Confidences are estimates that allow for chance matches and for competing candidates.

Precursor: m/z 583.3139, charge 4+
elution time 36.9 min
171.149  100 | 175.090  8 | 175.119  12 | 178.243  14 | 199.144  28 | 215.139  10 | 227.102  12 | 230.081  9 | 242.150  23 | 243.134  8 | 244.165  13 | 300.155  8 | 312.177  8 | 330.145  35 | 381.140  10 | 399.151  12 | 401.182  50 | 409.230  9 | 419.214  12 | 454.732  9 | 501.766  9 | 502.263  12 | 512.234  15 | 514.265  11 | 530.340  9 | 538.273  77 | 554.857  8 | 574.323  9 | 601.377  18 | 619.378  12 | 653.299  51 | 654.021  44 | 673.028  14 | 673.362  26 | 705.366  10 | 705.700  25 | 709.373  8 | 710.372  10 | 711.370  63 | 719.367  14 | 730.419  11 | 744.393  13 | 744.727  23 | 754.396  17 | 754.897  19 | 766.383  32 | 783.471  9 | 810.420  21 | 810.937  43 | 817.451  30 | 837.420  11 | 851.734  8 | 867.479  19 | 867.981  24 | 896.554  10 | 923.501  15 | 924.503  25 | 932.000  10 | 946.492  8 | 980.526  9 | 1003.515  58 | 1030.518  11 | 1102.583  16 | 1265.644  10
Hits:
#1 VVN(deam)GPEILNKYVGESEANIRK 0.95
PTMs: deamidation on N3 | Chemical formula: C102H168N28O34 | From protein: Vesicle-fusing ATPase (NSF, P46459) | Taxon: Homo sapiens | Neutral mass: 2329.226 Da
Fragment ions: {"171.15": "a2", "199.14": "b2", "215.14": "int. EI-CO", "227.10": "int. PE", "243.13": "int. EI", "399.15": "int. N(deam)GPE", "409.23": "y7++", "502.26": "y9++", "530.34": "y4", "601.38": "y5", "654.02": "y17+++", "673.03": "y18+++", "673.36": "y18+++ isotope", "710.37": "b7", "711.37": "y19+++", "730.42": "y6", "744.39": "y20+++", "744.73": "y20+++ isotope", "754.40": "y13++", "754.90": "y13++ isotope", "810.94": "y14++", "817.45": "y7", "867.48": "y15++", "867.98": "y15++ isotope", "932.00": "y16++", "946.49": "y8", "980.53": "y17++", "1003.52": "y9", "1102.58": "y10", "1265.64": "y11"}

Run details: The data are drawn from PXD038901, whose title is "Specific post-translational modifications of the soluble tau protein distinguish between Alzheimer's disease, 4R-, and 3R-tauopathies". The sample material stems from Homo sapiens. Sarkosyl fractionation of cortex; soluble tau immunoprecipitated (HJ8.7), insoluble pellet urea-solubilised; trypsin digestion; nanoLC C18, Orbitrap Fusion Lumos, DDA HCD for PTMs and SureQuant PRM with AQUA peptides for isoforms. Conditions of this sample: material: post mortem brain cortex. The protein sample was treated with trypsin for digestion. Acquired on Orbitrap Fusion Lumos with HCD.